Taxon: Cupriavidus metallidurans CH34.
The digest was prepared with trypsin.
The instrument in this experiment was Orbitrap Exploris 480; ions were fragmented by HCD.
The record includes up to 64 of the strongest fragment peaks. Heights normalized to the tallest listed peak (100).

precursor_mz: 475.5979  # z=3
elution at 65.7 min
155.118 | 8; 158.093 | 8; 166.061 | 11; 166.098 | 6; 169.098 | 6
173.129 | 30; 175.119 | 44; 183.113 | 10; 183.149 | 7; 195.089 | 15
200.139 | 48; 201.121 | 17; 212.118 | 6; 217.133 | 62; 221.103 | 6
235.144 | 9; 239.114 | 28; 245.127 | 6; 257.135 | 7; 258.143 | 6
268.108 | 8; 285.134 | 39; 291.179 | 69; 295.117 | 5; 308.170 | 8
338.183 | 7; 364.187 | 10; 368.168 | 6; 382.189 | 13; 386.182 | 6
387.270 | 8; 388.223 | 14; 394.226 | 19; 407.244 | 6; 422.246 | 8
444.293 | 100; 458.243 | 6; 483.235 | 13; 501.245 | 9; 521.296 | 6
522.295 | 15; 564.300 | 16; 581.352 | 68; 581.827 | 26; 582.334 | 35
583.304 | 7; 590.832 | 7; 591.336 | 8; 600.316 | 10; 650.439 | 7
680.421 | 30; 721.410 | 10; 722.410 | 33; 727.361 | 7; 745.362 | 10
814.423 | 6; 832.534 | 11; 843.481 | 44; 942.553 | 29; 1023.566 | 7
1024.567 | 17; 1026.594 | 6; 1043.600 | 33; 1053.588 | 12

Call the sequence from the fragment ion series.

Precursor record: m/z 475.5979 | charge 3+ | neutral mass 1423.772 Da.

From a start of water plus a proton (19.018), the y ions read from the C-terminal end:
y1 175.119: +156.101 = R
y3 387.270: +212.151 = possibly L/I + V (order not shown)
y4 444.293: +57.023 = G
y5 581.352: +137.059 = H
y6 680.421: +99.069 = V
y7 843.481: +163.060 = Y
y8 942.553: +99.072 = V
y9 1043.600: +101.047 = T
MH+ exceeds the last y ion by 381.18, corresponding to a stretch of undetermined residues

The b series is read from the N-terminus and starts from a proton (1.007):
b2 245.127: +244.120 = possibly F + P, or L/I + M (order not shown)
b3 382.189: +137.062 = H
b4 483.235: +101.046 = T
b6 745.362: +262.127 = possibly V + Y (order not shown)

Putting the steps together: (244.120 Da)HTVYVHG(212.151 Da)R. This is not a full sequence.

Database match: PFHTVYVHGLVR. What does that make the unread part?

The gap of 244.120 is PF, calculated 244.121.
The gap of 212.151 is LV, calculated 212.152.
Whole peptide: calculated 1423.772 Da, measured 1423.772.

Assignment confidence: 0.99
Annotated peaks: 175.119 is y1, 387.270 is y3, 444.293 is y4, 581.352 is y5, 291.179 is y5²⁺, 680.421 is y6, 843.481 is y7, 422.246 is y7²⁺, 942.553 is y8, 1043.600 is y9, 590.832 is y10²⁺, 394.226 is y10³⁺, 245.127 is b2, 382.189 is b3, 483.235 is b4, 745.362 is b6, 158.093 is y1-NH3, 581.827 is y10-H2O²⁺, 727.361 is b6-H2O, 217.133 is a2, 173.129 is int(TV-CO), 183.113 is int(TV-H2O), 195.089 is int(HG), 201.121 is int(TV), 221.103 is int(HT-H2O), 239.114 is int(HT), 285.134 is int(FH), 308.170 is int(HGL), 338.183 is int(HTV), 364.187 is int(TVY), 386.182 is int(FHT), 501.245 is int(HTVY), 582.334 is y10-H2O²⁺ M+1, 591.336 is y10²⁺ M+1